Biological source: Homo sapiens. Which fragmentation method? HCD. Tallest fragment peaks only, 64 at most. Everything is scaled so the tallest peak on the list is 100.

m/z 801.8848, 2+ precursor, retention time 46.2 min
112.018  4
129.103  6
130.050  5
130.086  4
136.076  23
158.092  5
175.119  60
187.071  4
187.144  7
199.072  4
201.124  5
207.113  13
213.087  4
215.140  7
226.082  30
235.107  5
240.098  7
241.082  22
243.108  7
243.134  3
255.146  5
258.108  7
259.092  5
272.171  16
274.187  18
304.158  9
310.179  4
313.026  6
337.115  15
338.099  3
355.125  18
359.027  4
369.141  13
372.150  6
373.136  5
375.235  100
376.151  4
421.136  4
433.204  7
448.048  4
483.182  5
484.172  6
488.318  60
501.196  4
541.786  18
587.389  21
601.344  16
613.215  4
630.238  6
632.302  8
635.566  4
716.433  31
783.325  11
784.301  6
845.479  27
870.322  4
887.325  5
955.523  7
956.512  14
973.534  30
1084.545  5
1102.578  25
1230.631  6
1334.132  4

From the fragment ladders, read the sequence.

The uncharged mass of the precursor at m/z 801.8848 (2+) is 1601.755 Da.

y-ion series, C-terminus onward, starting at 19.018 (water plus a proton):
y1 175.119: +156.101 = R
y2 274.187: +99.068 = V
y3 375.235: +101.048 = T
y4 488.318: +113.083 = L/I
y5 587.389: +99.071 = V
y6 716.433: +129.044 = E
y7 845.479: +129.046 = E
y8 973.534: +128.055 = Q
y9 1102.578: +129.044 = E
y10 1230.631: +128.053 = Q
Interval from the last y ion to the full peptide (MH+): 372.13 = a gap, not read here

b series, N-terminal residue first, counted from a proton (1.007):
b1 130.050: +129.043 = a gap consistent with E
b2 259.092: +129.042 = E
b3 373.136: +114.044 = N
b4 501.196: +128.060 = Q
b5 630.238: +129.042 = E

The steps fix [129.043]ENQEQEEVLTVR, where a mass stands for residues that they leave open. L is written for L/I.

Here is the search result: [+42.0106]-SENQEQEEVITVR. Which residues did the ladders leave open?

The gap of 129.043 is [+42.0106]-S, calculated 129.043.
The peptide's calculated mass is 1601.753 Da.

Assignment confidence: 0.99
Identified fragments:
- y1, 175.12
- y2, 274.19
- y3, 375.24
- y4, 488.32
- y5, 587.39
- y6, 716.43
- y7, 845.48
- y8, 973.53
- y9, 1102.58
- y10, 1230.63
- b1, 130.05
- b2, 259.09
- b3, 373.14
- b4, 501.20
- b5, 630.24
- y1-NH3, 158.09
- y8-H2O, 955.52
- y8-NH3, 956.51
- b2-H2O, 241.08
- b3-H2O, 355.13
- b4-H2O, 483.18
- b4-NH3, 484.17
- b5-NH3, 613.22
- b7-NH3, 870.32
- int. IT-CO, 187.14
- int. TV, 201.12
- int. IT, 215.14
- int. QE-H2O, 240.10
- int. NQ, 243.11
- int. QE, 258.11
- int. ENQ, 372.15